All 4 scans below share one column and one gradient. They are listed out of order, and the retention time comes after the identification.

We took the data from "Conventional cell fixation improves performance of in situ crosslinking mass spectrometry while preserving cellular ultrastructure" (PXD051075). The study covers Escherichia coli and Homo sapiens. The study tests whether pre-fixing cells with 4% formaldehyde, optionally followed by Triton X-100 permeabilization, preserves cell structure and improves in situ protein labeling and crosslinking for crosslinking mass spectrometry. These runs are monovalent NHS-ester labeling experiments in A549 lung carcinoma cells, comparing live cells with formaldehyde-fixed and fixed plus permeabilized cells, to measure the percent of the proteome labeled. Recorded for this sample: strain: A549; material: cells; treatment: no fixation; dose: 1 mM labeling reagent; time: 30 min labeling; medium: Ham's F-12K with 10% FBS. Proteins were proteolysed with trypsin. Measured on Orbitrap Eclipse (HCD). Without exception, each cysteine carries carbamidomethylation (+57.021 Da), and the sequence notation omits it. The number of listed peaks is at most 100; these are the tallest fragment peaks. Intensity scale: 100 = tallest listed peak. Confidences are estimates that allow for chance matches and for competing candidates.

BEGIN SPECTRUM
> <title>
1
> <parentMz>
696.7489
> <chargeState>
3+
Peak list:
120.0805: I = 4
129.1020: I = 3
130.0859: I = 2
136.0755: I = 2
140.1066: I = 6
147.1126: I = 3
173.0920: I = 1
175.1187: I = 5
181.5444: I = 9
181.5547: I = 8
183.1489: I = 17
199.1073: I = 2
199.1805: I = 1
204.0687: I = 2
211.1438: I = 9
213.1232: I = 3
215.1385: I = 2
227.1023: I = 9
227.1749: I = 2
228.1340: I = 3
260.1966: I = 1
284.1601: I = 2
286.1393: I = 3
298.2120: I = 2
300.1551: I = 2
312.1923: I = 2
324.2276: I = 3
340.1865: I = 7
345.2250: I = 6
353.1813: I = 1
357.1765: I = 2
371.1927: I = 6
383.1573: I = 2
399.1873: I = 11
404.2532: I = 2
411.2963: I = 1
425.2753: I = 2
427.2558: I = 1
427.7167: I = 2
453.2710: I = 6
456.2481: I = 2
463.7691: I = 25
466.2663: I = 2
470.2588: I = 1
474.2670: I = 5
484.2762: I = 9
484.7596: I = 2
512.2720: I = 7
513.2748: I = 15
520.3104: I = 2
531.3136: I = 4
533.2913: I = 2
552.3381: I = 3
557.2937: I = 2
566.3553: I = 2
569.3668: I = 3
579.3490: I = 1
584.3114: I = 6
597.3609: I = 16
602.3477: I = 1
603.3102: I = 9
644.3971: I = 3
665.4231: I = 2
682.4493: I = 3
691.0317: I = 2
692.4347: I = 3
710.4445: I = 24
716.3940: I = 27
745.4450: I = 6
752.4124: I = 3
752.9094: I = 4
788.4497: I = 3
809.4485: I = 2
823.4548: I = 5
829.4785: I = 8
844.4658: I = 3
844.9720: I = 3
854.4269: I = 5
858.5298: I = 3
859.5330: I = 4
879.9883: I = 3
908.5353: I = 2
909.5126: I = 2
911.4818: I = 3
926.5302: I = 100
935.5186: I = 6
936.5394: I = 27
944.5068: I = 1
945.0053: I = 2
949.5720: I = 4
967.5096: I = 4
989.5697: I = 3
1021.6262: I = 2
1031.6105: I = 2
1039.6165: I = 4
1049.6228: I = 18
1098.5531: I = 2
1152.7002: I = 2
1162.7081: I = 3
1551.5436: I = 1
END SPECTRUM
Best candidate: LGEK(prop)ILPEIIPILEEGLR [90%]
Fragment assignments: y1 175.1187 | LP-CO internal 183.1489 | PE-CO internal 199.1073 | IL-CO internal 199.1805 | LP internal 211.1438 | PE internal 227.1023 | IL internal 227.1749 | K(prop)I internal 298.2120 | b3 300.1551 | ILP internal 324.2276 | LPE internal 340.1865 | y3 345.2250 | GEK(prop)-H2O internal 353.1813 | GEK(prop) internal 371.1927 | b7²⁺ 404.2532 | K(prop)IL internal 411.2963 | EK(prop)I internal 427.2558 | ILPE internal 453.2710 | y8²⁺ 463.7691 | b4-H2O 466.2663 | y4 474.2670 | b4 484.2762 | y9²⁺ 520.3104 | a5 569.3668 | b5-H2O 579.3490 | b5 597.3609 | y5 603.3102 | a6 682.4493 | b6-H2O 692.4347 | b6 710.4445 | y6 716.3940 | y7 829.4785 | y8-NH3 909.5126 | y8 926.5302 | b8 936.5394 | a9 1021.6262 | b9-H2O 1031.6105 | y9 1039.6165 | b9 1049.6228 | y10 1152.7002 | b10 1162.7081
Eluted at 214.0 min

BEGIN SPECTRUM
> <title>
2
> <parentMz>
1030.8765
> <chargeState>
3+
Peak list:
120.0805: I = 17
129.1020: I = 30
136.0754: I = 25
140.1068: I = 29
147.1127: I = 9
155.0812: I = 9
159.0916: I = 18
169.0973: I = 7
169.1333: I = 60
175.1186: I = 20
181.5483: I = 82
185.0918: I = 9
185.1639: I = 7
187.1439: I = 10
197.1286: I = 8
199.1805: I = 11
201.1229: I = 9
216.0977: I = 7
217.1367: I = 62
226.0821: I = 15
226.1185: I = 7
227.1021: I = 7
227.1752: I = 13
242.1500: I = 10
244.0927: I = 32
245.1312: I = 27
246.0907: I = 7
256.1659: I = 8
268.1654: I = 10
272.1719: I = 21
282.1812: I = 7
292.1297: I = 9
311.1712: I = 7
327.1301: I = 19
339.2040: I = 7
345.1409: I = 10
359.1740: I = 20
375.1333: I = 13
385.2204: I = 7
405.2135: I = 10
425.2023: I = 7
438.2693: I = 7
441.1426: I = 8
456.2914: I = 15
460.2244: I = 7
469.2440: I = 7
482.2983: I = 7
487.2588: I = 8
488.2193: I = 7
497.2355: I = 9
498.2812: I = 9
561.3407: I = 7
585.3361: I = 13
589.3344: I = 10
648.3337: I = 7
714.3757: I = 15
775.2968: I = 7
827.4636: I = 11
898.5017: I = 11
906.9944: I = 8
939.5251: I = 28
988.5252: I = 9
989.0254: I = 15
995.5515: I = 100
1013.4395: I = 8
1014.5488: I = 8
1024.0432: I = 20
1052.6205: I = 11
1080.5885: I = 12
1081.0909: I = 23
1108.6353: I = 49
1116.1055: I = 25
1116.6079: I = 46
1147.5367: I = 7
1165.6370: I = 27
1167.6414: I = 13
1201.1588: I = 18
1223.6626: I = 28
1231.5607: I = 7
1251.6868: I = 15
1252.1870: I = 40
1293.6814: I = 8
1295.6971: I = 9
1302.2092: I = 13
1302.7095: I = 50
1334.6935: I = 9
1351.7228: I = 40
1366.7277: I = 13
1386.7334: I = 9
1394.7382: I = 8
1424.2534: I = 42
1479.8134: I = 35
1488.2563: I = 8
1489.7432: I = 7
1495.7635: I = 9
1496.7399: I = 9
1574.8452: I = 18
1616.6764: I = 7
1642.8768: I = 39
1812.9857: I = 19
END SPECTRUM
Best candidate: LMNETTAVALAYGIYKQDLPALEEK(prop)PR [90%]
Fragment assignments: imm. Y 136.0754 | PA internal 169.0973 | y1 175.1186 | NE-CO internal 216.0977 | a2 217.1367 | NE-H2O internal 226.0821 | AVA internal 242.1500 | NE internal 244.0927 | b2 245.1312 | MN internal 246.0907 | ALA internal 256.1659 | y2 272.1719 | K(prop)P internal 282.1812 | AYG internal 292.1297 | NET-H2O internal 327.1301 | NET internal 345.1409 | b3 359.1740 | MNE internal 375.1333 | LAYG internal 405.2135 | y3 456.2914 | a4 460.2244 | b4 488.2193 | YGIY internal 497.2355 | y8²⁺ 498.2812 | y4 585.3361 | y5 714.3757 | y6 827.4636 | y7 898.5017 | y15²⁺ 906.9944 | y16²⁺ 988.5252 | y16²⁺ isotope 989.0254 | y8 995.5515 | y17²⁺ 1024.0432 | y18²⁺ 1080.5885 | y18²⁺ isotope 1081.0909 | y9 1108.6353 | y19²⁺ 1116.1055 | y19²⁺ isotope 1116.6079 | y20²⁺ 1165.6370 | y21²⁺ 1201.1588 | y10 1223.6626 | y22²⁺ 1251.6868 | y22²⁺ isotope 1252.1870 | y23-NH3²⁺ 1293.6814 | y23²⁺ 1302.2092 | y11-NH3 1334.6935 | y11 1351.7228 | y24²⁺ 1366.7277 | y12 1479.8134 | y13 1642.8768 | y15 1812.9857
Eluted at 186.7 min

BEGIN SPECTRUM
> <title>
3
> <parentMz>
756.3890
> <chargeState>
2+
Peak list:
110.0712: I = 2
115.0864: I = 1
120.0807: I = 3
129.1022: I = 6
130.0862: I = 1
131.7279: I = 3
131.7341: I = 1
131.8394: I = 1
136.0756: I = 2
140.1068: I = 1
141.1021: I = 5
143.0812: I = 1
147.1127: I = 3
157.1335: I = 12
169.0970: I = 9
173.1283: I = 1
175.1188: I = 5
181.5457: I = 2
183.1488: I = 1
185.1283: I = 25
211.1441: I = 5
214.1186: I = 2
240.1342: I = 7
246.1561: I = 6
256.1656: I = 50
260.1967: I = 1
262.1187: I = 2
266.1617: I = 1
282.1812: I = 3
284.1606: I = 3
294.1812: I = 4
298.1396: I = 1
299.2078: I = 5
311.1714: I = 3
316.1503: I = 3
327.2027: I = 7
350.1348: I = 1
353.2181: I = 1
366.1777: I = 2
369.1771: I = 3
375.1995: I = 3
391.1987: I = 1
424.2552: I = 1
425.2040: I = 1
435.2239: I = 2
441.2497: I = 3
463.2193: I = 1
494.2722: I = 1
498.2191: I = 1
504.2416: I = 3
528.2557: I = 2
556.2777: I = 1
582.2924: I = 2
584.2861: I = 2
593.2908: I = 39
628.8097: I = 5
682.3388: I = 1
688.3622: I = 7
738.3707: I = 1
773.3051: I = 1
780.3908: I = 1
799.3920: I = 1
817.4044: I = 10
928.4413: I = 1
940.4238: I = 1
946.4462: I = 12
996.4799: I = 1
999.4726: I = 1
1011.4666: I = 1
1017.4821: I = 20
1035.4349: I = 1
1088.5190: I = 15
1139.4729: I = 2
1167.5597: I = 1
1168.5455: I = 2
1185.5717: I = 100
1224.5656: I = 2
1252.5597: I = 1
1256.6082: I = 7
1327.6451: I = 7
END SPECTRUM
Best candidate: ALAAPAAEEK(prop)EEAR [90%]
Fragment assignments: AA-CO internal 115.0864 | AP-CO internal 141.1021 | AA internal 143.0812 | a2 157.1335 | AP internal 169.0970 | y1 175.1188 | b2 185.1283 | AAP internal 240.1342 | y2 246.1561 | b3 256.1656 | a4 299.2078 | AAPA internal 311.1714 | b4 327.2027 | LAAP internal 353.2181 | PAAE internal 369.1771 | y3 375.1995 | b5 424.2552 | PAAEE internal 498.2191 | y4 504.2416 | y10-H2O²⁺ 584.2861 | y10²⁺ 593.2908 | y11²⁺ 628.8097 | PAAEEK(prop) internal 682.3388 | y5 688.3622 | y6-H2O 799.3920 | y6 817.4044 | y7-H2O 928.4413 | y7 946.4462 | y8-H2O 999.4726 | y8 1017.4821 | y9 1088.5190 | y10-H2O 1167.5597 | y10-NH3 1168.5455 | y10 1185.5717 | y11 1256.6082 | y12 1327.6451
Eluted at 62.4 min

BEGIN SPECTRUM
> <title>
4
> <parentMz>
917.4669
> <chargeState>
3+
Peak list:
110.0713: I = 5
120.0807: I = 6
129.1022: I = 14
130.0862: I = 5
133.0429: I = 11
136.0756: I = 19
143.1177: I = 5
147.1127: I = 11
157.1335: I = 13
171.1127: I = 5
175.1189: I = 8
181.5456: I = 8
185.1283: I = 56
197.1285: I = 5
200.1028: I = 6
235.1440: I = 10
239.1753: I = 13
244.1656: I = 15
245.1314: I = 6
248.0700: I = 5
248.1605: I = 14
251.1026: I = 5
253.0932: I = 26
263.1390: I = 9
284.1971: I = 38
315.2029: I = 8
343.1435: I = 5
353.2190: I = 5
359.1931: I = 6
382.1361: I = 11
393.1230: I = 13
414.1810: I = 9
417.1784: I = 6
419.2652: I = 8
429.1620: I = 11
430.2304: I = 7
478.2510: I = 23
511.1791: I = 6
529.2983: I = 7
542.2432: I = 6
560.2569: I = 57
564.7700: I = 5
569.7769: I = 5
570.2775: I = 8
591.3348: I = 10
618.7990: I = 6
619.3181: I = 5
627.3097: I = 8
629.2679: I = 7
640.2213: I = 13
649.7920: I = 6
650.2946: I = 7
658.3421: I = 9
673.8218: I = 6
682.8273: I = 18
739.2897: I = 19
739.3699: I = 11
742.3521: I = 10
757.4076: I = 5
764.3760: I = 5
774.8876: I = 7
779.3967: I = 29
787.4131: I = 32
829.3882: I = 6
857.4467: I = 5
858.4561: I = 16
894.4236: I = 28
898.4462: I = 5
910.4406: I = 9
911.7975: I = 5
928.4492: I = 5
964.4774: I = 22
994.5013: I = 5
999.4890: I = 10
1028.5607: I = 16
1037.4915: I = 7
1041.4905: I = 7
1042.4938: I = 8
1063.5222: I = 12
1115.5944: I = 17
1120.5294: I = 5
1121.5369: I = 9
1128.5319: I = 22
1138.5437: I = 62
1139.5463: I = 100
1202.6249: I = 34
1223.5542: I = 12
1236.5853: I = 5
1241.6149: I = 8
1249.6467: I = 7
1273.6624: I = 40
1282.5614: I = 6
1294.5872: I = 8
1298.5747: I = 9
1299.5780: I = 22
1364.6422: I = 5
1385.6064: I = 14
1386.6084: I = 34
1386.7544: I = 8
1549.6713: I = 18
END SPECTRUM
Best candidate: N(deam)HEEEVKGLQAQIASSGLTVEVDAPK [98%]
Fragment assignments: imm. H 110.0713 | y1-H2O 129.1022 | y1-NH3 130.0862 | y1 147.1127 | y2 244.1656 | b2 253.0932 | y3 315.2029 | IASS internal 359.1931 | b3 382.1361 | y4 430.2304 | b4 511.1791 | y5 529.2983 | b11²⁺ 618.7990 | b5 640.2213 | y6 658.3421 | b12-H2O²⁺ 673.8218 | b12²⁺ 682.8273 | b6 739.2897 | b13²⁺ 739.3699 | y7 757.4076 | b14²⁺ 774.8876 | y17²⁺ 857.4467 | y8 858.4561 | p-NH3³⁺ 911.7975 | y10 1028.5607 | b9 1037.4915 | y11 1115.5944 | y12 1202.6249 | b11 1236.5853 | y24²⁺ 1249.6467 | y13 1273.6624 | b12 1364.6422 | y14 1386.7544
Eluted at 121.4 min